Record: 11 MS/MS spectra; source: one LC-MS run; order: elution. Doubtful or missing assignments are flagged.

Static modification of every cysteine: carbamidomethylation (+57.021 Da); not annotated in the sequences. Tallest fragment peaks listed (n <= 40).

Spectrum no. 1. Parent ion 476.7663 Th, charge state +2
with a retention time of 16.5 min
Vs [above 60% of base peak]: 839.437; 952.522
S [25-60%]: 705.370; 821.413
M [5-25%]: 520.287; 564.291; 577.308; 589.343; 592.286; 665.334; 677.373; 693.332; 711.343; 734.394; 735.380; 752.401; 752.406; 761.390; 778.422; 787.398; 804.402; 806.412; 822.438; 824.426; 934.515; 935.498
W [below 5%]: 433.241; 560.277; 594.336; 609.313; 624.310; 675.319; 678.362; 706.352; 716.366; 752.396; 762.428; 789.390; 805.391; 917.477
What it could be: no confident match

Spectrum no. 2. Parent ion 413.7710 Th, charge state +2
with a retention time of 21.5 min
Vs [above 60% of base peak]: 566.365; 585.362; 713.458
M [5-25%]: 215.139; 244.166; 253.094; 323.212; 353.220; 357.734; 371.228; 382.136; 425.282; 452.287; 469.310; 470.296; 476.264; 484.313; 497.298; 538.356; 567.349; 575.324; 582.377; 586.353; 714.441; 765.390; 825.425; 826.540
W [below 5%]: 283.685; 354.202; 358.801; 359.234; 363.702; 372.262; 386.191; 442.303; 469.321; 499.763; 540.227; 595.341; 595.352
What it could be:
* IKELVPK (confidence 0.80)
* other (confidence 0.20)
Explained peaks: y2 at 244.166, b5-17(2+) at 283.685, b3-18 at 353.220, b3-17 at 354.202, b3 at 371.228, KELV internal at 470.296, b4 at 484.313, y5-18 at 567.349, y5 at 585.362, y6 at 713.458, precursor at 826.540

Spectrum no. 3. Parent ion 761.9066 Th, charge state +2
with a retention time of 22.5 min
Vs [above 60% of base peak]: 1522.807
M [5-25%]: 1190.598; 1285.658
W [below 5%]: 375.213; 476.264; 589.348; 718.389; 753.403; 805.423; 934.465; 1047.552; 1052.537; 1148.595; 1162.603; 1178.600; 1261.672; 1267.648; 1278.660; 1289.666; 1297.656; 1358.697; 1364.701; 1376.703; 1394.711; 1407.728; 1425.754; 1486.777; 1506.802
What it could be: no confident match

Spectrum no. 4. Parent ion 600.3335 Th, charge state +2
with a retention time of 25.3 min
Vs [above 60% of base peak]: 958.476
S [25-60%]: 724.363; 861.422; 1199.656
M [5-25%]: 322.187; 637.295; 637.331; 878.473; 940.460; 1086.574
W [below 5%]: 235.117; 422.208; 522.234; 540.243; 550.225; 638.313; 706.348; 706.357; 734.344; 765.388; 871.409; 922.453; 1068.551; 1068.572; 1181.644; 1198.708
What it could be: not identified

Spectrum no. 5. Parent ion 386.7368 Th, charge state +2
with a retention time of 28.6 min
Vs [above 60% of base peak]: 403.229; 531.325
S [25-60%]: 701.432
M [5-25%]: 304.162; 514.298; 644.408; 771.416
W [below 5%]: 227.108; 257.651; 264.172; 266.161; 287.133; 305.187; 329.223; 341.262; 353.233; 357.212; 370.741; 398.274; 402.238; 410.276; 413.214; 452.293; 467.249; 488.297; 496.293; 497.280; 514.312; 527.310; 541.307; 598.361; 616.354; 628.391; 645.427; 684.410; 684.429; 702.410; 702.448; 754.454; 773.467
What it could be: no peptide assigned

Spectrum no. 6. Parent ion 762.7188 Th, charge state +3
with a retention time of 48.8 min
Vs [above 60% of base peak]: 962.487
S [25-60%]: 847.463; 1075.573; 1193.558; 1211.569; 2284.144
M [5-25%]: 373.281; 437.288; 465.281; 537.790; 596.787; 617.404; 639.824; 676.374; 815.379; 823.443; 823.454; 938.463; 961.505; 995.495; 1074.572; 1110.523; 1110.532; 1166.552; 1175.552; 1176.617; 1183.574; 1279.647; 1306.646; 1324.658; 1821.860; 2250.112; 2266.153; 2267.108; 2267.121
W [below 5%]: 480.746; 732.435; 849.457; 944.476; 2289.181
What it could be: none found

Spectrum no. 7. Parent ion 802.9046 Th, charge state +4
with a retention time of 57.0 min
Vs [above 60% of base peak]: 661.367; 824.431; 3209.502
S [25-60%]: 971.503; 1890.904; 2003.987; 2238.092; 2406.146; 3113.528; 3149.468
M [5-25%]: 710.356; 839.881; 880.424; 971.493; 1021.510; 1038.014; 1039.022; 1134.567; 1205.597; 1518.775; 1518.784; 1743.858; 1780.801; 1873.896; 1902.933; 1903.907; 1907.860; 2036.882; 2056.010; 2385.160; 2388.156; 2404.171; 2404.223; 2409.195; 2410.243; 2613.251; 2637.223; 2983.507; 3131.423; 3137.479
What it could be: no peptide assigned
Some peaks fit a peptide that may have been co-isolated: EGIHAQQKEPMIGVNQELAYFYPELFR/4 at m/z 802.65, with y5 at 661.367, y6 at 824.431, y7 at 971.503, b9 at 1021.510, y8 at 1134.567, y9 at 1205.597, b14 at 1518.775

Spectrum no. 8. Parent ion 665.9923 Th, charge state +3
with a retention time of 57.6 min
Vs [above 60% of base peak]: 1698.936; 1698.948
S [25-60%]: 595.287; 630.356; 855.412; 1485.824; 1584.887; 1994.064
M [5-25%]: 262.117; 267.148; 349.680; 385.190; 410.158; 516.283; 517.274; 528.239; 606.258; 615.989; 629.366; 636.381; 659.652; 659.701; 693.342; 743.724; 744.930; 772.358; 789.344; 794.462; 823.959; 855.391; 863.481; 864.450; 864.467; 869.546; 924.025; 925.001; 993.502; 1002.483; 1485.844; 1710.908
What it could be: no confident match

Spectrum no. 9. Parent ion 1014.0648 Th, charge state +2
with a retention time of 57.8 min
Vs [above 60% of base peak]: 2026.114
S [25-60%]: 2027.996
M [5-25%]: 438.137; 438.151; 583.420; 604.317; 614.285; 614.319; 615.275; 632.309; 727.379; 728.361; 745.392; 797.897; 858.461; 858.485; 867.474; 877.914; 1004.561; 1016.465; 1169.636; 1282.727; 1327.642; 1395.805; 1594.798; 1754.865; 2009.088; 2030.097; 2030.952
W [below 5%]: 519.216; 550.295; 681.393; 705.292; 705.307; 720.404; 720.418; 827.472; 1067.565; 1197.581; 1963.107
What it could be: none found

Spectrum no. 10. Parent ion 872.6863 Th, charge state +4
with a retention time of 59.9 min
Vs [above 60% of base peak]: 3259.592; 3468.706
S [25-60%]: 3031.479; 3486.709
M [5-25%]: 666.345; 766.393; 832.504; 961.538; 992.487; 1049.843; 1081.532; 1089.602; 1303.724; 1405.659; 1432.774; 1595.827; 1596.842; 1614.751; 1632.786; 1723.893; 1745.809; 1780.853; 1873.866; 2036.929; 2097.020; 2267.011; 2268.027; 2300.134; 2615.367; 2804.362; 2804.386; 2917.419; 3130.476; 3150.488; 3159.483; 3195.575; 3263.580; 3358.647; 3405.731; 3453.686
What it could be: no peptide assigned
Some peaks fit a peptide that may have been co-isolated: QVLDNLTM(ox)EKSDLEMQYETLQEELMALKK/4 at m/z 872.44, with y8 at 961.538, y9 at 1089.602, y11 at 1303.724, y12 at 1432.774, y13 at 1595.827, b14 at 1632.786, y14 at 1723.893, y24 at 2917.419, y25 at 3031.479, y27 at 3259.592, y28 at 3358.647

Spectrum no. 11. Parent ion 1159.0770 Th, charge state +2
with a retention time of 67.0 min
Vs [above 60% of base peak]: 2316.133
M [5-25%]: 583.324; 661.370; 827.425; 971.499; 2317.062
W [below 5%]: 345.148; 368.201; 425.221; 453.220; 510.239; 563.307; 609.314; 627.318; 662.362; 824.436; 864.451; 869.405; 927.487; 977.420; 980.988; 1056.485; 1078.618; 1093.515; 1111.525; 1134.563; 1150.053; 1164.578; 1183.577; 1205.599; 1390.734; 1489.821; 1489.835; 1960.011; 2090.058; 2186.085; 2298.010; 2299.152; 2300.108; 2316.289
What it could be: unassigned
Some peaks fit a peptide that may have been co-isolated: EPMIGVNQELAYFYPELFR/2 at m/z 1158.57, with b6 at 627.318, y5 at 661.370, y7 at 971.499, y8 at 1134.563, y9 at 1205.599

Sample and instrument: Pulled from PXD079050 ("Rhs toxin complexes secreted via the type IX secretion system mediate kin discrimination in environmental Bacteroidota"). Organism(s): Chryseobacterium nematophagum. Sample conditions: material: culture supernatant (secreted proteins); time: overnight culture; extract: TCA precipitation. Proteins were subjected to digestion with trypsin. For these measurements the instrument was timsTOF HT.